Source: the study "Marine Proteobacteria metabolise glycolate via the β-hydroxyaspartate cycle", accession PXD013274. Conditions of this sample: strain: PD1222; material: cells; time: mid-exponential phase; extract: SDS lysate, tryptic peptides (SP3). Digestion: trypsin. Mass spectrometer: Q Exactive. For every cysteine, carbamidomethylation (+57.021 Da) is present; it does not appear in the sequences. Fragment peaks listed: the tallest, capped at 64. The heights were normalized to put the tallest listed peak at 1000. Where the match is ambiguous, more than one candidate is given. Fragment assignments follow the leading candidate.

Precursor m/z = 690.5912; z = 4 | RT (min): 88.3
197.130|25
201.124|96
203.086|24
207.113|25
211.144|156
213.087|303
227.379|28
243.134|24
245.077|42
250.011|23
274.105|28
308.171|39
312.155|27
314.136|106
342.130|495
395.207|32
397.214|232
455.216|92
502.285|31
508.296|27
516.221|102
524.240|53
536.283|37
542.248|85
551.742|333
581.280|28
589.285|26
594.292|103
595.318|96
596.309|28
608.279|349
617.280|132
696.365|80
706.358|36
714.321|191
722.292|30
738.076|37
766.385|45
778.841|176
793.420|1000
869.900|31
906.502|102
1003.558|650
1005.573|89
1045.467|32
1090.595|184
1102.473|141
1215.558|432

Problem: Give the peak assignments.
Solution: {"LS internal": 201.124, "MA internal": 203.086, "LP internal": 211.144, "PD internal": 213.087, "EL internal": 243.134, "DE internal": 245.077, "b3": 308.171, "PDE internal": 342.130, "y3": 395.207, "y7²⁺": 397.214, "LPDE internal": 455.216, "y9²⁺": 502.285, "y4": 508.296, "b10²⁺": 516.221, "PDELS internal": 542.248, "b11²⁺": 551.742, "a6": 589.285, "y5": 595.318, "b12²⁺": 608.279, "b6": 617.280, "y6": 696.365, "b7": 714.321, "b15²⁺": 778.841, "y7": 793.420, "b17-H2O²⁺": 869.900, "y8": 906.502, "y9": 1003.558, "y10": 1090.595, "b11": 1102.473, "b12": 1215.558}

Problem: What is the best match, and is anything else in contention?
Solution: AVHDGHPEGMALPDELSPLPTSLYGR (almost certain, 99%)

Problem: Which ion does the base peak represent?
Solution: It is y7 at m/z 793.420: the last 7 residues (PTSLYGR), charge 1+.

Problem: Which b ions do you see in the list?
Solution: b3, b6, b7, b10, b11, b12 and b15.

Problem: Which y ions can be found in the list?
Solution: y3, y4, y5, y6, y7, y8, y9 and y10.